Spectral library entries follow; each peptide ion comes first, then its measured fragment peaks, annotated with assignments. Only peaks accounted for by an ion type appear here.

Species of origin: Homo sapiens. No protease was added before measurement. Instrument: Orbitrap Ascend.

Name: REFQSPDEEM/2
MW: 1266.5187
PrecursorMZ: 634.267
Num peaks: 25
150.059 227 y1
213.087 140 PD internal
241.082 49 EE-H2O internal
259.093 58 EE internal
261.091 305 y2-H2O
279.101 45 y2
286.151 55 b2
342.130 118 PDE internal
429.161 44 SPDE internal
433.221 70 b3
471.172 194 PDEE internal
533.282 60 a4
561.279 390 b4
620.224 170 y5
620.317 160 a5
630.301 80 b5-H2O
648.311 769 b5
707.254 94 y6
843.365 59 b7-NH3
860.391 696 b7
961.438 143 a8
972.409 49 b8-NH3
989.433 999 b8
1090.484 163 a9
1118.476 853 b9
Match probability: 99%